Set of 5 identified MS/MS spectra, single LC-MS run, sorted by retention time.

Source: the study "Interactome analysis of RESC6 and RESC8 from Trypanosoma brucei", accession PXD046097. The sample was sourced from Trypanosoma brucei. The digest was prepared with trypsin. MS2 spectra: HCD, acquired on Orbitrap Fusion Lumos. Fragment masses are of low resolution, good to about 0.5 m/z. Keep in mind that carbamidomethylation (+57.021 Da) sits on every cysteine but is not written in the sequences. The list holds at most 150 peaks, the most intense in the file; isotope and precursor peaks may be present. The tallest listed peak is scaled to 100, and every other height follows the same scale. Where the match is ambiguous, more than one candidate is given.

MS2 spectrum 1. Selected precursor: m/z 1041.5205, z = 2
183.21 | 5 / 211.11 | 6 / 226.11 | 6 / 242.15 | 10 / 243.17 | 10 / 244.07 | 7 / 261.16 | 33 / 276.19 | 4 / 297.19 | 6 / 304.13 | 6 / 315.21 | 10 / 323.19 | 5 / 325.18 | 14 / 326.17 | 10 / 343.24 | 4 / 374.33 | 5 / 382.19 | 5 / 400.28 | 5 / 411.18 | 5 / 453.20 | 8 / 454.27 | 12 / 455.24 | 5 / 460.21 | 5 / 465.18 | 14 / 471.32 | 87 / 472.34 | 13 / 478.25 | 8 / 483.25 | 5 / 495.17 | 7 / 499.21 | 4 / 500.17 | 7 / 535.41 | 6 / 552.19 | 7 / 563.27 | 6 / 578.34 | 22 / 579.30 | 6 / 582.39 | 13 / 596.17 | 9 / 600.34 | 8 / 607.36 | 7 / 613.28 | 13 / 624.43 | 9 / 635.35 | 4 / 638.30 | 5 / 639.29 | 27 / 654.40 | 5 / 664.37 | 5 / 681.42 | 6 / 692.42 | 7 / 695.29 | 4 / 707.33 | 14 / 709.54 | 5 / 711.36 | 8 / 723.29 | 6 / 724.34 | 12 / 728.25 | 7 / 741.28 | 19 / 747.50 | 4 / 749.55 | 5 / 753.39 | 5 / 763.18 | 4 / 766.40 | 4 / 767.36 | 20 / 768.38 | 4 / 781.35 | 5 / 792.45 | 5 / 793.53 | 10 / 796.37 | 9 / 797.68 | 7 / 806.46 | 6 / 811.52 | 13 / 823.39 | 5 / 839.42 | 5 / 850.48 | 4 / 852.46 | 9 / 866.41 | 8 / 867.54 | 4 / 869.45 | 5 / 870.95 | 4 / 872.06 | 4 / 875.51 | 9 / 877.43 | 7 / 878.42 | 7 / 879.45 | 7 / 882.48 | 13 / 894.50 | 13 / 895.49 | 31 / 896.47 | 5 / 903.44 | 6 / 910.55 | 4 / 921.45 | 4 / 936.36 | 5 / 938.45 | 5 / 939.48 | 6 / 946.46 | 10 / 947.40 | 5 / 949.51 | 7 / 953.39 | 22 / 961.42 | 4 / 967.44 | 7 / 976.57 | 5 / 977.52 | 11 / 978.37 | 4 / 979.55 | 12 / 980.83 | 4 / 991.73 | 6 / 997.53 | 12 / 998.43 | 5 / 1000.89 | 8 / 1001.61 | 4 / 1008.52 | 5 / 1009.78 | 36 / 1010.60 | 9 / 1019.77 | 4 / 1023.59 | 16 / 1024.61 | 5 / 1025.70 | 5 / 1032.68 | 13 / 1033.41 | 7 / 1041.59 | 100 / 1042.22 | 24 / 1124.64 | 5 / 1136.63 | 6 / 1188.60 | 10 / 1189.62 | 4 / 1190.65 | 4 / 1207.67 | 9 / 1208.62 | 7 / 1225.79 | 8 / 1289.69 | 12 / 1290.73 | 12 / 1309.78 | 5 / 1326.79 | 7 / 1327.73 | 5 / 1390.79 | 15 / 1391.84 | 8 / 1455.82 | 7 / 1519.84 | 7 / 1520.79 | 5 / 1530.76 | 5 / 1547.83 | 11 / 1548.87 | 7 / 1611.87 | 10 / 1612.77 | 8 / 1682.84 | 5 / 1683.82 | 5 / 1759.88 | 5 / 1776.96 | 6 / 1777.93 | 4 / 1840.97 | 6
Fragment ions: 261.16 -> y2; 374.33 -> y3; 471.32 -> y4; 600.34 -> y5; 875.51 -> y7; 946.46 -> y8; 1188.60 -> y10; 1289.69 -> y11; 1390.79 -> y12; 1519.84 -> y13; 1682.84 -> y14; 1840.97 -> y16; 242.15 -> b2; 400.28 -> b4; 563.27 -> b5; 692.42 -> b6; 793.53 -> b7; 894.50 -> b8; 1008.52 -> b9; 1136.63 -> b10; 1207.67 -> b11; 1611.87 -> b14; 454.27 -> y4-NH3; 582.39 -> y5-H2O; 711.36 -> y6-NH3; 382.19 -> b4-H2O; 877.43 -> b8-NH3; 1190.65 -> b11-NH3; 535.41 -> a5; 664.37 -> a6; 866.41 -> a8; 1032.68 -> precursor-H2O(2+); 455.24 -> y4-NH3+i; 472.34 -> y4+i; 947.40 -> y8+i; 1208.62 -> b11+i; 1290.73 -> y11+i; 1391.84 -> y12+i; 1520.79 -> y13+i; 1612.77 -> b14+i; 1683.82 -> y14+i
Rank 1: LKGTYETTNQAM(+15.99)QEPLNK [0.98]
Calculated monoisotopic mass: 2081.0099 Da; Matched intensity: 31%; Backbone bonds with an ion: 13 of 17; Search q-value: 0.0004; Protein's organism: Trypanosoma brucei

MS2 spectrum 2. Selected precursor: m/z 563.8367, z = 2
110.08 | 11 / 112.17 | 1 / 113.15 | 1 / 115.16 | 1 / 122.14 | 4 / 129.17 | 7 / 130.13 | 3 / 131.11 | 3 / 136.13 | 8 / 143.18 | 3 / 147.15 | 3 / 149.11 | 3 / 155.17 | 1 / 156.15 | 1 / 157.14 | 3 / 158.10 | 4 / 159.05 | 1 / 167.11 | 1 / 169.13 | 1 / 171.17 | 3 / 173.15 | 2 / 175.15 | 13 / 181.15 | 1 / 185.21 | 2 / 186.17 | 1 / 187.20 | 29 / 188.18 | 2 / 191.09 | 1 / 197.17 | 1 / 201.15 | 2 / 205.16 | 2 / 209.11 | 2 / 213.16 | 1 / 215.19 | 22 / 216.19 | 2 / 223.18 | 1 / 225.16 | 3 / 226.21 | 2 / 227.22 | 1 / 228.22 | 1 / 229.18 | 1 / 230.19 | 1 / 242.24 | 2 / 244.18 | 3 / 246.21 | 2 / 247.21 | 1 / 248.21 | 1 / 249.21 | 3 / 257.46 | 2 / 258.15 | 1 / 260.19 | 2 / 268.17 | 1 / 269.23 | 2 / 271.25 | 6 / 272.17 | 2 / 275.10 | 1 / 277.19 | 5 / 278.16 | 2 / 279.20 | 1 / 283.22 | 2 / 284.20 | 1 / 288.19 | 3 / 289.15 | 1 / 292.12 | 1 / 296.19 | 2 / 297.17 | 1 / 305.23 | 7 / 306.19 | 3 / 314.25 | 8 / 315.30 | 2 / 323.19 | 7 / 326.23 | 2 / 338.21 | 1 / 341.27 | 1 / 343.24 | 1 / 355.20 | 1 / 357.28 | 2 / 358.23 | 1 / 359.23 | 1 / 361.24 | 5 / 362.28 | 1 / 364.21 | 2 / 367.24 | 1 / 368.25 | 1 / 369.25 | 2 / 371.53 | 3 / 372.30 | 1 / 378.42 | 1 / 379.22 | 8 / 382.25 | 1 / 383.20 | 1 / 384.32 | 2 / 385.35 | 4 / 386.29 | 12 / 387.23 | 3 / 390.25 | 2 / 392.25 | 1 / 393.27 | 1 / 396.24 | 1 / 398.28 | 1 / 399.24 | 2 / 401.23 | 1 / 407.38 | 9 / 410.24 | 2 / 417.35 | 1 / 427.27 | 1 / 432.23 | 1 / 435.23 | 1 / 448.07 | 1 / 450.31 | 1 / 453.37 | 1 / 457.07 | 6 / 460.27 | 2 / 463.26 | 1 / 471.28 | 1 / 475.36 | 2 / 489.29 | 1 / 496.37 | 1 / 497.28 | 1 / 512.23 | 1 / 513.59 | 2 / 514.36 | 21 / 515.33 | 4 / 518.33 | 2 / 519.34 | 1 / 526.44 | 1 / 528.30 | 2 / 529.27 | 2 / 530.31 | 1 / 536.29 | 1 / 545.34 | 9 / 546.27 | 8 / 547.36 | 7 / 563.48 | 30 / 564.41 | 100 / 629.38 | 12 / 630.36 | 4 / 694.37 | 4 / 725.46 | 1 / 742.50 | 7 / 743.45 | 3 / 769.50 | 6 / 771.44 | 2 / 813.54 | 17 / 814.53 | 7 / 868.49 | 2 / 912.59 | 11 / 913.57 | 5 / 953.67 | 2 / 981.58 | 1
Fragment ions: 175.15 -> y1; 386.29 -> y4; 514.36 -> y5; 629.38 -> y6; 742.50 -> y7; 813.54 -> y8; 407.38 -> y8(2+); 912.59 -> y9; 457.07 -> y9(2+); 215.19 -> b2; 314.25 -> b3; 385.35 -> b4; 157.14 -> y1-H2O; 158.10 -> y1-NH3; 271.25 -> y3-H2O; 369.25 -> y4-NH3; 497.28 -> y5-NH3; 725.46 -> y7-NH3; 197.17 -> b2-H2O; 367.24 -> b4-H2O; 187.20 -> a2; 357.28 -> a4; 387.23 -> y4+i; 515.33 -> y5+i; 630.36 -> y6+i; 743.45 -> y7+i; 814.53 -> y8+i; 913.57 -> y9+i
Rank 1: TLVAIDKPGGR [0.99]
Calculated monoisotopic mass: 1125.6506 Da; Matched intensity: 35%; Backbone bonds with an ion: 7 of 10; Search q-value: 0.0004; Protein's organism: Trypanosoma brucei

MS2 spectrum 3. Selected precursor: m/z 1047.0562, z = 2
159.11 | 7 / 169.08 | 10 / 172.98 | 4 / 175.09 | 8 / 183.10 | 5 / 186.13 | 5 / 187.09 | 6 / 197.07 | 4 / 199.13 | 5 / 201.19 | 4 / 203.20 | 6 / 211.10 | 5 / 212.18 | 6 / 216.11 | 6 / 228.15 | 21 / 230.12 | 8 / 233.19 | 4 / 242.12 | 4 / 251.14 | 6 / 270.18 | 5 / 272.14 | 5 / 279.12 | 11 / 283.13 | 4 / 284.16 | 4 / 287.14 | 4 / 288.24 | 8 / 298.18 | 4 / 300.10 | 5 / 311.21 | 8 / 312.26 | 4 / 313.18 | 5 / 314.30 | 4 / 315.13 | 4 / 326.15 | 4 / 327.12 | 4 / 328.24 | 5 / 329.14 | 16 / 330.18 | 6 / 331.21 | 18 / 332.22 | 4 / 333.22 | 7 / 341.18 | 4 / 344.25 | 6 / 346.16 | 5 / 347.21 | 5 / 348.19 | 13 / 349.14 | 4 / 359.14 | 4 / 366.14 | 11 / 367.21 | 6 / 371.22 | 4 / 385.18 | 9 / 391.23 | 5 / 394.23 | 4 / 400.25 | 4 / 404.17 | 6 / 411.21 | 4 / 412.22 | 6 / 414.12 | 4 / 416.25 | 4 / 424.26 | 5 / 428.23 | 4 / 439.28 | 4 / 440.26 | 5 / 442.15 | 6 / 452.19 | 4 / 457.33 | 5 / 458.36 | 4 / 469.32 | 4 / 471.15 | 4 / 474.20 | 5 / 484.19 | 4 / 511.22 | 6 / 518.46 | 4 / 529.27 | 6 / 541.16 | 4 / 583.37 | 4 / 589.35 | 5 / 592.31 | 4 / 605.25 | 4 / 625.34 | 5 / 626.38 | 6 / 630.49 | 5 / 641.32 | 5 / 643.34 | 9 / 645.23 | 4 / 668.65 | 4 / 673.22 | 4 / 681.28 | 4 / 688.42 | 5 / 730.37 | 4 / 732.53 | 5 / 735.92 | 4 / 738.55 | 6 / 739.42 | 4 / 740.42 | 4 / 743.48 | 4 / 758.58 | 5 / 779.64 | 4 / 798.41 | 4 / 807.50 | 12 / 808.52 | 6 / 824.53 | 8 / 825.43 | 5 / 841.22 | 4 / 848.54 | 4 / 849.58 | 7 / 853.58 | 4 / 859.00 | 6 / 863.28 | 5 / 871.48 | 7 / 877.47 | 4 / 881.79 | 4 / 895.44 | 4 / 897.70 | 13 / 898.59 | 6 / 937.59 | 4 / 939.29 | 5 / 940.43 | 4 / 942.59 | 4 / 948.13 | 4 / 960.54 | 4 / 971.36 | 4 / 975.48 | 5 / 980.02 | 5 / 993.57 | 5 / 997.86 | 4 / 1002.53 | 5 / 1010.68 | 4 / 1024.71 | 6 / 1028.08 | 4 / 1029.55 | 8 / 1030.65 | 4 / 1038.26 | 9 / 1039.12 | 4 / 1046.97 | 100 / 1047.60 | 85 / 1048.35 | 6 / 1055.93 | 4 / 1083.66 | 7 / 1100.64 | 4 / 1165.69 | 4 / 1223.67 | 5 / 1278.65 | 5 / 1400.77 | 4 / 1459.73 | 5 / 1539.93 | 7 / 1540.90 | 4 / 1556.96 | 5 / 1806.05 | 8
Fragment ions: 175.09 -> y1; 288.24 -> y2; 474.20 -> y4; 630.49 -> y5; 824.53 -> y7; 937.59 -> y8; 469.32 -> y8(2+); 1100.64 -> y9; 1459.73 -> y12; 1556.96 -> y13; 993.57 -> b8; 1806.05 -> b15; 270.18 -> y2-H2O; 400.25 -> y3-NH3; 359.14 -> b3-H2O; 863.28 -> b7-NH3; 975.48 -> b8-H2O; 1038.26 -> precursor-H2O(2+); 825.43 -> y7+i
Rank 1: VYNCPVFIYIPPRGELR [0.99]
Calculated monoisotopic mass: 2092.0928 Da; Matched intensity: 11%; Backbone bonds with an ion: 9 of 16; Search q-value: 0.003; Protein's organism: Trypanosoma brucei

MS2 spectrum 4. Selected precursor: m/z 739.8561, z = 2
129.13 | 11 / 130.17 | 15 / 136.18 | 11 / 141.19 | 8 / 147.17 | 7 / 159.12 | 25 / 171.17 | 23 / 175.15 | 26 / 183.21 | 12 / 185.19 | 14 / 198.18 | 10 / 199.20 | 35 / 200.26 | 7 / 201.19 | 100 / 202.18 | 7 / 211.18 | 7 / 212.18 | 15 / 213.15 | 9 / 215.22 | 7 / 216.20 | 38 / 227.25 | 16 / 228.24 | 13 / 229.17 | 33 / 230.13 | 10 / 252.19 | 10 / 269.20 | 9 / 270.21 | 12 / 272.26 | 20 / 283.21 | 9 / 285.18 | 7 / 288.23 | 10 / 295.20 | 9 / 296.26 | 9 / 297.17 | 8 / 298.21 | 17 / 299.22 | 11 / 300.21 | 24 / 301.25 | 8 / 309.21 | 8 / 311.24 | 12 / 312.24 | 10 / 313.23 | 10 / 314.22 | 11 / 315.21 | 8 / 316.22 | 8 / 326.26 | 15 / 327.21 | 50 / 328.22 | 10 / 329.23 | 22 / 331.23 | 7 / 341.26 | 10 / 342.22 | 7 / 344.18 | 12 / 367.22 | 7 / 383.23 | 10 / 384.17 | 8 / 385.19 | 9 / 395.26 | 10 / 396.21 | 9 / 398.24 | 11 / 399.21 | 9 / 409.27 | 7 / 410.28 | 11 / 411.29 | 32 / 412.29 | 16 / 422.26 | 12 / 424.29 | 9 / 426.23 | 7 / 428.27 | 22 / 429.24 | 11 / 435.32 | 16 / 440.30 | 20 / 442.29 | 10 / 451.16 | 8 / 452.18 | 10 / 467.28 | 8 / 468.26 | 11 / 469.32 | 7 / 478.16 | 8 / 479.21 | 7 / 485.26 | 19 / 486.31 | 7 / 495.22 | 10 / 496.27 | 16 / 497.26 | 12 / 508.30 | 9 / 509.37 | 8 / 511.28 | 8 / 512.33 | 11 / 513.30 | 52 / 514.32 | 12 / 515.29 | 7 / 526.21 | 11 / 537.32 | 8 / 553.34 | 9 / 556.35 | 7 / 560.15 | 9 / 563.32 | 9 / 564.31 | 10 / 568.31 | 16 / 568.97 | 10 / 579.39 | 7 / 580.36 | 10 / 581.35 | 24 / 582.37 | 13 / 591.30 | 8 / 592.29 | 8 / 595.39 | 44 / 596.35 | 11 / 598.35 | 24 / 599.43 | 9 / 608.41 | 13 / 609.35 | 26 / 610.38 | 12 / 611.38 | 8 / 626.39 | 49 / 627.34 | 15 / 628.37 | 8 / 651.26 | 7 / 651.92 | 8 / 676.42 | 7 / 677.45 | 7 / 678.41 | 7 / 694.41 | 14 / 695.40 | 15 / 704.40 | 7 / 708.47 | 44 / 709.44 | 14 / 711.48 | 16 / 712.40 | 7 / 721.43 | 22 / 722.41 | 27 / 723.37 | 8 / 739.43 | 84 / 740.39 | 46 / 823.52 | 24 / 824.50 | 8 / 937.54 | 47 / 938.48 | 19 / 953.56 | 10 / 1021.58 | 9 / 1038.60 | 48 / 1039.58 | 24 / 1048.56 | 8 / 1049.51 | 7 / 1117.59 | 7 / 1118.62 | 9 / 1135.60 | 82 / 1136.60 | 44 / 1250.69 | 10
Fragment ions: 175.15 -> y1; 288.23 -> y2; 435.32 -> y3; 595.39 -> y4; 708.47 -> y5; 823.52 -> y6; 937.54 -> y7; 1038.60 -> y8; 1135.60 -> y9; 568.31 -> y9(2+); 1250.69 -> y10; 229.17 -> b2; 344.18 -> b3; 1021.58 -> y8-NH3; 1117.59 -> y9-H2O; 1118.62 -> y9-NH3; 211.18 -> b2-H2O; 326.26 -> b3-H2O; 201.19 -> a2; 316.22 -> a3; 596.35 -> y4+i; 709.44 -> y5+i; 824.50 -> y6+i; 938.48 -> y7+i; 1039.58 -> y8+i; 1136.60 -> y9+i
Rank 1: DLDPTNDICFLR [0.99]
Calculated monoisotopic mass: 1477.6871 Da; Matched intensity: 29%; Backbone bonds with an ion: 10 of 11; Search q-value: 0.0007; Protein's organism: Trypanosoma brucei

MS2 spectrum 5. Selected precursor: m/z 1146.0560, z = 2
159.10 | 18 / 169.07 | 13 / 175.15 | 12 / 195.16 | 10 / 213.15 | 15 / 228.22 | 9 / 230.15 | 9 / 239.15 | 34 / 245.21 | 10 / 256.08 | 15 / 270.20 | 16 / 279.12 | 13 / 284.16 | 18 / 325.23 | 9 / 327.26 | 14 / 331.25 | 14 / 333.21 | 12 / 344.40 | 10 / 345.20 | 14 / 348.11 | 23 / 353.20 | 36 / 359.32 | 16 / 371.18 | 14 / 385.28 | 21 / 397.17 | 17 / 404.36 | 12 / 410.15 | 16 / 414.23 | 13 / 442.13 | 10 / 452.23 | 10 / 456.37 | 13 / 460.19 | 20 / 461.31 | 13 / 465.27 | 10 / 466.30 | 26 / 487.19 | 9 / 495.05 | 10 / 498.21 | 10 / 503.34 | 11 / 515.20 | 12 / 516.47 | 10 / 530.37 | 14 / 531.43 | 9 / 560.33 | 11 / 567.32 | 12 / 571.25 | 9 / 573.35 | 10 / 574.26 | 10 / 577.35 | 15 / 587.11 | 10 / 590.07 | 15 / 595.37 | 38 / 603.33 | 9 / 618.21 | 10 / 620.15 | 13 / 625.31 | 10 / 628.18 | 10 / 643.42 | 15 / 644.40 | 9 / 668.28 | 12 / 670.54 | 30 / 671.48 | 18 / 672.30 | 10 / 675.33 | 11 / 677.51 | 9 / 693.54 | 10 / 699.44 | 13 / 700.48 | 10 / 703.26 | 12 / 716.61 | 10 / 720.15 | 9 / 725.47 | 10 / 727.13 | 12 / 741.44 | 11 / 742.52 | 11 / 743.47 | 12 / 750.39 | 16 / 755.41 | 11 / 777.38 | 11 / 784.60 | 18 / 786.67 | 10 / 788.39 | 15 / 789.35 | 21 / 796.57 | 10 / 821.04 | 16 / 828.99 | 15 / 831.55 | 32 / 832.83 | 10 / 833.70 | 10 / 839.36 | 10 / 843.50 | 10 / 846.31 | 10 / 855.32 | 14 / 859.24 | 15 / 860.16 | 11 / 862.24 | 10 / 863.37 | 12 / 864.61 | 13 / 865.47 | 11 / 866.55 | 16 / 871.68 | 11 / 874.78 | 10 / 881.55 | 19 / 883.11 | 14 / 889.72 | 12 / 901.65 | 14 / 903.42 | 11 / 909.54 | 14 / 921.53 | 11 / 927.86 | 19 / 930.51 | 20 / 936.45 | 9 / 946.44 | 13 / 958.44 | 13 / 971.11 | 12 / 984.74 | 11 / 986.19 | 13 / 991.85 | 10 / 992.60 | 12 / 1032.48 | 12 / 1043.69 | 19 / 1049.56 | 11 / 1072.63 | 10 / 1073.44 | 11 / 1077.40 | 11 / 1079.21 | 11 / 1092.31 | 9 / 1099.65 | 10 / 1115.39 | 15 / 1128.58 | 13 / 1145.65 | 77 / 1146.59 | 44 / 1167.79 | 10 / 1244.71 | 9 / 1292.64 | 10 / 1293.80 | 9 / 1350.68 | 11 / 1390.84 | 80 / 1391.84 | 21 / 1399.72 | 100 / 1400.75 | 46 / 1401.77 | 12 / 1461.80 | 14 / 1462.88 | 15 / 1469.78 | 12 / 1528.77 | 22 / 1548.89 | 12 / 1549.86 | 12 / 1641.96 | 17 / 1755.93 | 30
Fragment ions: 359.32 -> y3; 603.33 -> y5; 716.61 -> y6; 831.55 -> y7; 930.51 -> y8; 1043.69 -> y9; 1390.84 -> y12; 1461.80 -> y13; 1548.89 -> y14; 159.10 -> b2; 345.20 -> b4; 460.19 -> b5; 672.30 -> b7; 743.47 -> b8; 699.44 -> y6-NH3; 327.26 -> b4-H2O; 442.13 -> b5-H2O; 1391.84 -> y12+i; 1462.88 -> y13+i; 1549.86 -> y14+i
Rank 1: TGGEDPDASAPSYLVDIDEVIK [0.90]
Calculated monoisotopic mass: 2290.0853 Da; Matched intensity: 16%; Backbone bonds with an ion: 13 of 21; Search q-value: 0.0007; Protein's organism: Trypanosoma brucei